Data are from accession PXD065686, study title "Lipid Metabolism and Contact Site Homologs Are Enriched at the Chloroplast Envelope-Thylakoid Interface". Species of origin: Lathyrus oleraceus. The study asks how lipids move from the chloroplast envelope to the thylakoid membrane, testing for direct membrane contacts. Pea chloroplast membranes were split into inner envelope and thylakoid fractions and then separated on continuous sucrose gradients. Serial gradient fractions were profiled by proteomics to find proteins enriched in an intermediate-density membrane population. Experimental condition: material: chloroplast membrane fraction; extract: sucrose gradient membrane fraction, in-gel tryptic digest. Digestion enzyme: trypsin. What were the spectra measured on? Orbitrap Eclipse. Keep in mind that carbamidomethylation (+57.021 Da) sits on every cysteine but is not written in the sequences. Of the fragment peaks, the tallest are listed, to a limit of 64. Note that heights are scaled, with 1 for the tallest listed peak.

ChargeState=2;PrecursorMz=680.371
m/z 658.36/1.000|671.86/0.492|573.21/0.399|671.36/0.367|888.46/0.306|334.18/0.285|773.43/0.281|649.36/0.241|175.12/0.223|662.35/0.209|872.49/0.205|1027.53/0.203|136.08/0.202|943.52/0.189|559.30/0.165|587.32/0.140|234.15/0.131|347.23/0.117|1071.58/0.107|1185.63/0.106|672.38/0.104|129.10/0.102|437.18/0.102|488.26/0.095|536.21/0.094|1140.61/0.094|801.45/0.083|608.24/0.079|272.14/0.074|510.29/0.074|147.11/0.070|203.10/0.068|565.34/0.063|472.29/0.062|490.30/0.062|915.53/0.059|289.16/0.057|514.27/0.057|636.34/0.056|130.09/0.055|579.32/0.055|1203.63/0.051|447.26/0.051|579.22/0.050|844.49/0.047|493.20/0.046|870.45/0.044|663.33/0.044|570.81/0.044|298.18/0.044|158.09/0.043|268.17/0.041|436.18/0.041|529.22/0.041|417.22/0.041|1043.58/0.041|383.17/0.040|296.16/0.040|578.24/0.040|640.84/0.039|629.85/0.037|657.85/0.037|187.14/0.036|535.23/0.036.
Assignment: TTIRDTLAAQNR [99%]
Modifications: none
Elemental formula: C55H98N20O20
Calculated monoisotopic mass: 1358.7266 Da
Bonds covered: 10 of 11
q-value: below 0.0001
Protein match: ABC transporter G member 7 (KIW84_065945, A0A9D5A819)
Species: Pisum sativum
Measured neutral mass: 1358.727 Da
Order taken from the database: I3-R4
Matched peaks: y1-NH3 = 158.09, y1 = 175.12, b2 = 203.10, y2-NH3 = 272.14, y2 = 289.16, b3-H2O = 298.18, y3 = 417.22, b4 = 472.29, y4 = 488.26, y9-NH3^2+ = 514.27, y5 = 559.30, y10-NH3^2+ = 570.81, y10^2+ = 579.32, b5 = 587.32, y11^2+ = 629.85, p-H2O^2+ = 671.36, p-NH3^2+ = 671.86, y6 = 672.38, y7 = 773.43, b7 = 801.45, a8 = 844.49, y8-H2O = 870.45, b8 = 872.49, y8 = 888.46, a9 = 915.53, b9 = 943.52, y9-NH3 = 1027.53, a10 = 1043.58, b10 = 1071.58, y10-NH3 = 1140.61, b11 = 1185.63